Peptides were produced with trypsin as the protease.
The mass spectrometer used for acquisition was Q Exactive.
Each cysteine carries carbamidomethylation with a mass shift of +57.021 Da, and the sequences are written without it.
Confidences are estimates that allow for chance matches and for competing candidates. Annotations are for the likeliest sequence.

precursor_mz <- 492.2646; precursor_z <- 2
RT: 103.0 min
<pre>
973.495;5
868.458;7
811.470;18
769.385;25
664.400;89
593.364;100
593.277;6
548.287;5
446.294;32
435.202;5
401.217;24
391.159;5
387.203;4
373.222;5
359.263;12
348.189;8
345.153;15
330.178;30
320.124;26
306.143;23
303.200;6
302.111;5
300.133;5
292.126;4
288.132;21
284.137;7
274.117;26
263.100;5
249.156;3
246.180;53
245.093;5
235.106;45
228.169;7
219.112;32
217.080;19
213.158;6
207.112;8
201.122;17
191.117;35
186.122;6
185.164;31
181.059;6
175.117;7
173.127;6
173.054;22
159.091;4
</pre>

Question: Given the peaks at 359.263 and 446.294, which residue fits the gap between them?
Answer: That is a gap of 87.031, so it matches serine (S) (residue mass 87.032).

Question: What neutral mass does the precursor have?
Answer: 982.515 Da, which is the difference m/z − 1.00728 multiplied by 2.

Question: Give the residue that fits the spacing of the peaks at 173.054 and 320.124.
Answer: The two peaks differ by 147.070; this matches phenylalanine (F), residue mass 147.068.

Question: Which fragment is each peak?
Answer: 593.364: y5, 664.400: y6, 246.180: y2, 235.106: FS internal, 191.117: FA-CO internal, 219.112: FA internal, 446.294: y4, 185.164: IV-CO internal, 330.178: FSI-H2O internal, 320.124: b3, 306.143: AFS internal, 173.054: b2, 288.132: AFS-H2O internal, 811.470: y7, 201.122: SI internal, 359.263: y3, 348.189: FSI internal, 207.112: FS-CO internal, 228.169: y2-H2O, 213.158: IV internal, 173.127: SI-CO internal, 302.111: b3-H2O, 263.100: DF internal, 391.159: b4, 292.126: a3

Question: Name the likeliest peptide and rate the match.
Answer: GDFAFSIVK
Probability: 99%
Next best: none in contention

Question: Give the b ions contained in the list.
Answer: b2, b3 and b4.

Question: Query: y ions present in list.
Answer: y2, y3, y4, y5, y6 and y7.

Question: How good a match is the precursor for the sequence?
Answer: m/z (calc) = 492.2635; error = +2.3 ppm.